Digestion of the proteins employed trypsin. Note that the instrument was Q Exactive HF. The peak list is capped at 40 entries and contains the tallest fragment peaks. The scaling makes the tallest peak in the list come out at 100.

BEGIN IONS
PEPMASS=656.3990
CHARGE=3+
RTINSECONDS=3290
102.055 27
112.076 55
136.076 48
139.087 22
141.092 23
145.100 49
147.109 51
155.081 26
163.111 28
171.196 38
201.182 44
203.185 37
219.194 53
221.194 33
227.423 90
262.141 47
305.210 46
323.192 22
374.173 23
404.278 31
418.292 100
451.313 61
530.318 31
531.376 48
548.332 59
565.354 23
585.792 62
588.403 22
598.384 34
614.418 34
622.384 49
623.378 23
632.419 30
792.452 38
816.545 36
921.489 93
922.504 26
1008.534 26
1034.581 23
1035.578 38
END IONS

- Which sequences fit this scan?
  (+304.21)-VGSPFELVVIGNK(+304.21)
Chance of being right: 99%

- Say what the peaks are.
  {"immonium E": 102.055, "tag ion": 305.210, "b(1)+": 404.278, "y(1)+": 451.313, "b(3)-H2O+": 530.318, "b(3)+": 548.332, "y(2)+": 565.354, "y(3)+": 622.384, "b(5)+": 792.452, "b(6)+": 921.489, "b(7)+": 1034.581}

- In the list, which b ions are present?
  b1, b3, b5, b6 and b7.